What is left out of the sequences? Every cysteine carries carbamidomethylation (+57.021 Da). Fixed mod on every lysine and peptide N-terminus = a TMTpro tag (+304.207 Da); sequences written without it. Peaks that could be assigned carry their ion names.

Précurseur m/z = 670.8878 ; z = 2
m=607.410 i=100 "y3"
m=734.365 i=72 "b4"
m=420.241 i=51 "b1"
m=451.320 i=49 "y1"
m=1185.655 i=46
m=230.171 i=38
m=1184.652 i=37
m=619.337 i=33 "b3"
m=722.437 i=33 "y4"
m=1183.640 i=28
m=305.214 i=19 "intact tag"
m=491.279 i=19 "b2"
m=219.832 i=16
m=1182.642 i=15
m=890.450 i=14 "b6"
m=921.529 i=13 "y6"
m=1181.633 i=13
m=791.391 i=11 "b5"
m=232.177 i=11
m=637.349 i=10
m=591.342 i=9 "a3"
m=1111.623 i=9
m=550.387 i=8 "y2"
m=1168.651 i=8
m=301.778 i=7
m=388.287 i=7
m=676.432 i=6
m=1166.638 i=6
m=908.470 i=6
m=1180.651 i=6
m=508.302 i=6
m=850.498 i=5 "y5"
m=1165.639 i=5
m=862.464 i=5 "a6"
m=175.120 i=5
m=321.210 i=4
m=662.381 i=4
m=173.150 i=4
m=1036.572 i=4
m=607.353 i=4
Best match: DAQN[Deamidated]GVK, probability 99%
Elemental formula: C45[13C]14H99N11[15N]4O19
Calculated monoisotopic mass: 1339.7593 Da
Bonds covered: 6 of 6
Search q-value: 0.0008

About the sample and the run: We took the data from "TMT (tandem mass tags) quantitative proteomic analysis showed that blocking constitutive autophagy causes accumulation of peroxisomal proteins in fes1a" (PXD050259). Source organism: Arabidopsis thaliana. Nine-day-old seedlings were lysed in SDT buffer, digested with trypsin by FASP, and 100 µg peptides per sample were TMT-labelled. The pooled peptides were fractionated and analysed by LC-MS/MS on a Q Exactive HF. Experimental condition: material: seedlings; medium: MS solid medium. Proteins were cut into peptides with trypsin. The fragmentation method was HCD, and the measurements were made on Q Exactive HF.